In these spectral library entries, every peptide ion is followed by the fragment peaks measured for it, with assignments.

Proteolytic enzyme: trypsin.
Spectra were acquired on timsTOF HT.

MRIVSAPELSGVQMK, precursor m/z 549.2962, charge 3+
227.2215 | 48
325.1626 | 58
371.2281 | 55 internal IVSA
388.2063 | 58
429.2408 | 60
442.7371 | 47 b8++
493.7603 | 76
505.2759 | 76 y4
521.2886 | 45
521.7748 | 48 y10-NH3++
540.2993 | 47
542.7958 | 166 b10++
543.2722 | 42
562.3017 | 536 y5
587.3280 | 113 b5
587.3517 | 47
612.3568 | 46
630.3636 | 85
630.3834 | 96
649.3319 | 762 y6
650.3466 | 91
658.3709 | 752 b6
660.3688 | 52
661.3903 | 45
756.4278 | 163
762.4163 | 383 y7
800.4532 | 117
884.4589 | 237
884.4700 | 267 b8
891.4581 | 205 y8
970.4975 | 222 y9-H2O
988.5160 | 999 y9
1084.5839 | 365 b10
Assignment confidence: 0.99

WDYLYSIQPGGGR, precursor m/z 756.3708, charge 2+
285.0866 | 23
302.1131 | 93 b2
319.1462 | 18
329.1273 | 29
346.1876 | 21 y4
347.1386 | 34
392.1846 | 32 internal DYL
420.1538 | 26
443.2357 | 310 y5
444.1935 | 21
448.1533 | 39
458.2360 | 268
465.1784 | 219 b3
468.2833 | 18
527.2269 | 18
533.2366 | 19
545.2399 | 27
550.2659 | 61 a4
554.2659 | 19 y6-NH3
555.2437 | 21 internal DYLY
571.2957 | 145 y6
571.3196 | 46
578.2603 | 89 b4
602.2631 | 24
628.2405 | 19
647.2829 | 24
649.3543 | 59
684.3806 | 125 y7
692.8661 | 19
696.3062 | 20
697.3351 | 36
699.3793 | 122
709.4266 | 24
713.3302 | 38 a5
715.3477 | 51
737.3542 | 20
741.3256 | 51 b5
768.3937 | 22
771.4129 | 273 y8
796.4048 | 25
798.4481 | 112
810.3503 | 26 b6-H2O
814.4120 | 54
828.3560 | 31 b6
911.5301 | 39
923.4296 | 34 b7-H2O
934.4742 | 438 y9
941.4330 | 25 b7
942.4663 | 41
968.5523 | 87
1047.5574 | 95 y10
1048.5779 | 18
1051.4851 | 24 b8-H2O
1055.5565 | 82
1069.4943 | 35 b8
1069.6016 | 26
1148.6394 | 54
1166.6548 | 999
1210.6223 | 52 y11
1476.7610 | 19
1494.7130 | 128
1494.7745 | 111
1511.7346 | 155 precursor
1512.7882 | 814
Assignment confidence: 0.99

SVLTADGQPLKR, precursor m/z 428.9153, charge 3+
294.1756 | 99
345.2269 | 130
369.7011 | 77
398.7156 | 75 y7-NH3++
408.2365 | 75
443.2488 | 74
471.2523 | 132
474.2703 | 199
488.3072 | 130
493.2724 | 645 y9++
496.3170 | 108 y4-NH3
498.7747 | 76
506.2197 | 100
513.3510 | 999 y4
571.3214 | 607
582.3056 | 77
629.3340 | 90
681.4080 | 77 y6-NH3
684.4036 | 95
698.4352 | 507 y6
716.4132 | 106
735.3812 | 116
796.4301 | 91 y7-NH3
813.4525 | 746 y7
813.4735 | 237
884.4966 | 553 y8
985.5358 | 202 y9
1098.6243 | 142 y10
Assignment confidence: 0.99

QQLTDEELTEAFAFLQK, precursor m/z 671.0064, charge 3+
263.1386 | 245
311.1388 | 383
339.1315 | 116
339.1404 | 79
350.1800 | 79
365.2184 | 72
429.2078 | 79
447.2187 | 109
447.2294 | 219
471.2579 | 65 b4
520.7579 | 122
535.3212 | 131 y4
576.2648 | 81
606.3632 | 320 y5
611.7847 | 73
626.3258 | 201
627.3397 | 93
659.9969 | 78
662.3078 | 194
665.3596 | 67
666.2920 | 88
669.2901 | 140
698.2840 | 69
715.3177 | 73 b6
716.3141 | 92
753.4233 | 273 y6
753.4358 | 366
755.3611 | 95
755.3762 | 416
782.3780 | 185
783.3668 | 76
797.8870 | 77
824.4653 | 378 y7
826.3577 | 190 b7-H2O
827.3419 | 93 b7-NH3
844.3738 | 172 b7
845.3764 | 262
856.4187 | 538
856.4275 | 354
867.4642 | 125
869.4688 | 69
878.4385 | 55
895.4243 | 68
895.4647 | 518
948.4446 | 45
953.5057 | 213 y8
957.4431 | 111 b8
1003.4912 | 999
1040.4911 | 257 b9-H2O
1054.5450 | 151 y9
1079.5471 | 96
1169.5492 | 124 b10-H2O
1974.9979 | 101
Assignment confidence: 0.99

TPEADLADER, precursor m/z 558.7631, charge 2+
301.1286 | 42
320.1228 | 40
396.6983 | 50
399.1841 | 44 b4
413.1677 | 42 internal PEAD
419.1811 | 40 y3
429.7423 | 65
473.2631 | 43
490.2259 | 89 y4
501.2561 | 49
508.2347 | 250 y9++
542.2437 | 44
549.7255 | 44
549.7401 | 41
549.7891 | 52
549.8000 | 58
603.3130 | 48 y5
615.3112 | 74
703.4135 | 44
718.3325 | 223 y6
718.3543 | 73
789.3608 | 74
789.3776 | 278 y7
789.4155 | 60
817.4477 | 93
918.4137 | 83 y8
1015.4661 | 520 y9
1115.5228 | 999
1115.6010 | 243
Assignment confidence: 0.99